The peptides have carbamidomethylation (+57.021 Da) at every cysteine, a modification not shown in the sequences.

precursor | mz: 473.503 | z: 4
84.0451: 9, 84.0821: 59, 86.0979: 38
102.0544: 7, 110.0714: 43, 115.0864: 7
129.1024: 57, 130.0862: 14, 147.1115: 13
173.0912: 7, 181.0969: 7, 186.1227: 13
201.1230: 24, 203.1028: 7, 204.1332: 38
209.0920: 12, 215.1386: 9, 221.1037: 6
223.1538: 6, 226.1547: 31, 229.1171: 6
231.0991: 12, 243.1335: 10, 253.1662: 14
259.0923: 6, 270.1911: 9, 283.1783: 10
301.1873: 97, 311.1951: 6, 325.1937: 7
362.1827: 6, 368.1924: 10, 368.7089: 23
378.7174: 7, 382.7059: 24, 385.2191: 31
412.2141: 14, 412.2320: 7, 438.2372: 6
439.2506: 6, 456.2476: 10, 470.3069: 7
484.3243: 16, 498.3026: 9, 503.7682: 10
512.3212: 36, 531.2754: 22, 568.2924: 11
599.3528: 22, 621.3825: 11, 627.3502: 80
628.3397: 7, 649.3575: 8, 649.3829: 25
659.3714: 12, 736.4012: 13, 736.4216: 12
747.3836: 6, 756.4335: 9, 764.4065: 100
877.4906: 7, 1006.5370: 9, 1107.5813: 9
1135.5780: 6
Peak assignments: 84.05 = imm(E-H2O); 84.08 = imm(K-NH3); 86.10 = imm(L/I); 102.05 = imm(E); 110.07 = imm(H); 129.10 = y1-H2O; 130.09 = y1-NH3; 147.11 = y1; 186.12 = y2-H2O; 201.12 = a2; 203.10 = int. TE-CO; 204.13 = y2; 215.14 = int. IE-CO; 226.15 = int. PK; 229.12 = b2; 231.10 = int. TE; 243.13 = int. IE; 259.09 = int. EE; 270.19 = int. IR; 283.18 = y3-H2O; 301.19 = y3; 368.19 = b3-NH3; 378.72 = y7 2+; 382.71 = b6 2+; 385.22 = b3; 412.21 = y4-H2O; 439.25 = b7 2+; 456.25 = int. EPKT; 470.31 = a4; 498.30 = b4; 503.77 = b8 2+; 512.32 = int. IRIE; 531.28 = y5; 568.29 = b9 2+; 599.35 = a5; 627.35 = b5; 659.37 = y6; 747.38 = b6-NH3; 756.43 = y7; 764.41 = b6; 877.49 = b7; 1006.54 = b8; 1107.58 = a9; 1135.58 = b9
Rank 1: DIRIEHIEEPKTEPGK 99%
Formula: C82H135N23O28 | Explained intensity: 82% | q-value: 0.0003 | Source protein: (R,R)-butanediol dehydrogenase (bdhA, O34788) | Location: 11-26 | Species: Bacillus subtilis | Residues the ladder does not order: D1-I2, T12-E13

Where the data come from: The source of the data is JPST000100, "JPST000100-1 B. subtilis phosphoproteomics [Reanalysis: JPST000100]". This one is from Bacillus subtilis. Conditions of this sample: extract: phosphopeptide enrichment. Digest: trypsin. Data were collected on TripleTOF 5600.